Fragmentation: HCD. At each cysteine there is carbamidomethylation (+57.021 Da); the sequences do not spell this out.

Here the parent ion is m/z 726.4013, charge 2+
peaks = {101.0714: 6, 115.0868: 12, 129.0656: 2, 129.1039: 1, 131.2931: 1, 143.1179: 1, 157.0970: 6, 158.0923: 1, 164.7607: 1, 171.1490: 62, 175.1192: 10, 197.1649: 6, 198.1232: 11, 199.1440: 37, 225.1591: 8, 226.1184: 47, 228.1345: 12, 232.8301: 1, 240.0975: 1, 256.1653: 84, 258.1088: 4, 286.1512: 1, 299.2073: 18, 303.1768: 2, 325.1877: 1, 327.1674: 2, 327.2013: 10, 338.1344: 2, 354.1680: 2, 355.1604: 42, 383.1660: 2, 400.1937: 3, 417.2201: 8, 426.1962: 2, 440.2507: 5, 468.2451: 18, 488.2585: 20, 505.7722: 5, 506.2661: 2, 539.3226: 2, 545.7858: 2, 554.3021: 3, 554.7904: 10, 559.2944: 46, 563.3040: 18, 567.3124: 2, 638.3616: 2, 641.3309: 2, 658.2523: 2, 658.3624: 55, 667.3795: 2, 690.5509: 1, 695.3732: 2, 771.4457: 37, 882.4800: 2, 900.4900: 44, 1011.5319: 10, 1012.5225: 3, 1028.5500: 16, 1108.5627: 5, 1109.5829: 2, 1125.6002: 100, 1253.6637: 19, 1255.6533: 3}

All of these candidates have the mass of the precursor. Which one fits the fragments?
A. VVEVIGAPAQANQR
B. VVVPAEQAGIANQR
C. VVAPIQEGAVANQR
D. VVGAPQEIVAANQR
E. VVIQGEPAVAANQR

(D)
For the b and y ions, the match counts are 6 for A, 7 for B, 7 for C, 15 for D and 9 for E.

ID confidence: 99%
Peaks accounted for: 101.07 is Q immonium | 129.07 is int(GA) | 129.10 is int(VG-CO) | 157.10 is int(VG) | 158.09 is y1-NH3+ | 171.15 is a2+ | 175.12 is y1+ | 198.12 is int(PQ-CO) | 199.14 is b2+ | 226.12 is int(PQ) | 228.13 is int(VGA) | 240.10 is int(QE-H2O) | 256.17 is b3+ | 258.11 is int(QE) | 286.15 is y2-NH3+ | 299.21 is a4+ | 303.18 is y2+ | 325.19 is int(VGAP) | 327.20 is b4+ | 355.16 is int(PQE) | 400.19 is y3-NH3+ | 417.22 is y3+ | 426.20 is int(APQE) | 468.25 is int(PQEI) | 488.26 is y4+ | 505.77 is y9-H2O++ | 506.27 is y9-NH3++ | 554.30 is y10-H2O++ | 554.79 is y10-NH3++ | 559.29 is y5+ | 563.30 is y10++ | 567.31 is int(PQEIV) | 641.33 is y6-NH3+ | 658.36 is y6+ | 771.45 is y7+ | 882.48 is y8-H2O+ | 900.49 is y8+ | 1028.55 is y9+ | 1125.60 is y10+ | 1253.66 is y12+